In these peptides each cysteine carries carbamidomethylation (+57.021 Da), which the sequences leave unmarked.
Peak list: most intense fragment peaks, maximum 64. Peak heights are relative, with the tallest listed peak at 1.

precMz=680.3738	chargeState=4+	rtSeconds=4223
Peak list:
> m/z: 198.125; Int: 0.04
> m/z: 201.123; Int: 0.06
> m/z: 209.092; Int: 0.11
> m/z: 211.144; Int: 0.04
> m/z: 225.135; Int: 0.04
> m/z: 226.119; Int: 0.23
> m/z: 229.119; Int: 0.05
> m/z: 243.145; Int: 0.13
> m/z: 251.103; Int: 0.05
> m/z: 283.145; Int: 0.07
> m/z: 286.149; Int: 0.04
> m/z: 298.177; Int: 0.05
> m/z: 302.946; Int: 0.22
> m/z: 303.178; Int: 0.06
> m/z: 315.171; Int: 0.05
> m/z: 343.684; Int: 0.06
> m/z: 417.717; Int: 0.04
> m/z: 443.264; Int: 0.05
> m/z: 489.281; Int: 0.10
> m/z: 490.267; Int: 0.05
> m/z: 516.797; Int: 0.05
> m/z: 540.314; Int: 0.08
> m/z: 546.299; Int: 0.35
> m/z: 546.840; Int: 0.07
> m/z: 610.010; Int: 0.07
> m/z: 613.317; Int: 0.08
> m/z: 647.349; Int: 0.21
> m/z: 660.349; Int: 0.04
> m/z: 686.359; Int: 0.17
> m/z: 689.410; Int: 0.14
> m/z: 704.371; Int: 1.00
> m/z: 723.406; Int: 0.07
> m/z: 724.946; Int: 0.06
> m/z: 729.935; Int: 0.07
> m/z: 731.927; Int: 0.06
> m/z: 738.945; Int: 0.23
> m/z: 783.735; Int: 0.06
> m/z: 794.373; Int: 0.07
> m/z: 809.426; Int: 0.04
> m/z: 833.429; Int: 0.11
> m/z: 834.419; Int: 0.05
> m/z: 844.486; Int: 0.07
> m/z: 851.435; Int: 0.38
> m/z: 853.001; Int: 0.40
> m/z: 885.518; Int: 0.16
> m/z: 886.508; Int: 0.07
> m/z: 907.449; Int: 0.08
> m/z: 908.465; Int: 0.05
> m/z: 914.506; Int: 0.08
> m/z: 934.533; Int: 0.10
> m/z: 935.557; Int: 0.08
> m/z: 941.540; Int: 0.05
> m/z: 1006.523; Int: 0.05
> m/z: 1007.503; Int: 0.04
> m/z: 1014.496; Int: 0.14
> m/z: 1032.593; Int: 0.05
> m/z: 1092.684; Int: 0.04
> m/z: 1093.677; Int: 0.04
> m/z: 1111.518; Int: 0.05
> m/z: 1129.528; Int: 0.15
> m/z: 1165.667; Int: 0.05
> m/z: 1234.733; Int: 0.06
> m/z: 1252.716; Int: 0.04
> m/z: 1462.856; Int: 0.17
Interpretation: NKPLSPIKLTPTSVLDYFGTGSVQR
Confidence in the match: 99%
Also possible: none in contention
Chemical formula: C123H200N32O37
Precursor mass error: -3.4 ppm
Protein match: Replication factor C subunit 1 (RFC1, P35251)
Protein positions: 152-176
Order not shown by the fragments: N1-K2, P3-S5, P6-T10, P11-S13, S22-V23, Q24-R25
Annotation: 201.123 = int LS, 211.144 = int PL, 225.135 = b2-H2O, 226.119 = b2-NH3, 229.119 = int LD, 243.145 = b2, 286.149 = y2-NH3, 298.177 = int PLS, 303.178 = y2, 315.171 = y6-H2O²⁺, 343.684 = y7-H2O²⁺, 489.281 = y4, 540.314 = b5, 546.299 = y5, 546.840 = b10²⁺, 613.317 = int PTSVLD, 647.349 = y6, 686.359 = y7-H2O, 689.410 = b13²⁺, 704.371 = y7, 729.935 = b14-H2O²⁺, 738.945 = b14²⁺, 833.429 = y8-H2O, 834.419 = y8-NH3, 844.486 = b16-NH3²⁺, 851.435 = y8, 853.001 = b16²⁺, 934.533 = b17²⁺, 1014.496 = y9, 1092.684 = b10, 1111.518 = y10-H2O, 1129.528 = y10

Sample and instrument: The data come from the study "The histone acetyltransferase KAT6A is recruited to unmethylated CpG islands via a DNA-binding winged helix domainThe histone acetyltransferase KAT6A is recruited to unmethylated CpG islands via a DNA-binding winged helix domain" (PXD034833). The sample was obtained from Homo sapiens. Protease: trypsin. Note that the data were acquired on Q Exactive HF with HCD fragmentation.